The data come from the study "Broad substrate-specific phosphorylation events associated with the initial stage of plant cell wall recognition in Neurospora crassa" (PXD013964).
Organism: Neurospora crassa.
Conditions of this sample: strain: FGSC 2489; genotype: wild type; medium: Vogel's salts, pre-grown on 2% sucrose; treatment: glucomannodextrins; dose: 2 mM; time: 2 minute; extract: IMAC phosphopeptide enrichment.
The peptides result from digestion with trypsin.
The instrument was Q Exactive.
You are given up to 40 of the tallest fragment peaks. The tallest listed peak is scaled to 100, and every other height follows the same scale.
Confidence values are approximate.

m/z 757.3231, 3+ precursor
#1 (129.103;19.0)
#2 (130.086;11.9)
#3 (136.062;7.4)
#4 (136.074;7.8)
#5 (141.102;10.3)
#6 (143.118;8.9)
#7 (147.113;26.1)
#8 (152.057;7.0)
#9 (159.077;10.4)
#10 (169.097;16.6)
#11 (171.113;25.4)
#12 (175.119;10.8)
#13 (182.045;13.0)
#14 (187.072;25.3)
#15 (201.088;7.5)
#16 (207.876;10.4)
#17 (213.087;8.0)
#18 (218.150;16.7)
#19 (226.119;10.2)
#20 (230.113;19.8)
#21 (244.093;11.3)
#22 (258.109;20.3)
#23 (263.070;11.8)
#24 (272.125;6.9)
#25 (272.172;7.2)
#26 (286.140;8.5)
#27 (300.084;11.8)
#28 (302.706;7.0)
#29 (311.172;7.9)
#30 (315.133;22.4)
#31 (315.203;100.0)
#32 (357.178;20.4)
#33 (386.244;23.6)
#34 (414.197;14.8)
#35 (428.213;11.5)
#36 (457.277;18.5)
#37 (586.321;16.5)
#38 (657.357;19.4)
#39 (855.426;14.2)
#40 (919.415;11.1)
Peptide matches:
1. IGADAVGEAADS(ph)DVDM(ox)AEAAPAK (99%)
PTMs: phosphorylation on S12 and oxidation on M16
Molecular formula: C89H145N24O41PS
Precursor error: +0.8 ppm
Share of listed intensity explained: 79%
Backbone bonds with an ion: 12 of 22
Source protein: Uncharacterized protein (NCU02236, Q7S443)
Organism: Neurospora crassa
Neutral mass: 2268.947 Da
Fragment annotation: 147.113 = y1 | 218.150 = y2 | 315.203 = y3 | 386.244 = y4 | 457.277 = y5 | 586.321 = y6 | 657.357 = y7 | 919.415 = y9 | 171.113 = b2 | 357.178 = b4 | 428.213 = b5 | 855.426 = b10 | 129.103 = y1-H2O | 130.086 = y1-NH3 | 143.118 = a2 | 141.102 = int AP-CO | 159.077 = int AD-CO | 169.097 = int AP | 187.072 = int AD | 201.088 = int EA | 244.093 = int GAD | 258.109 = int ADA | 263.070 = int DM(ox) | 272.125 = int EAA | 286.140 = int DAV | 311.172 = int AAPA | 315.133 = int GADA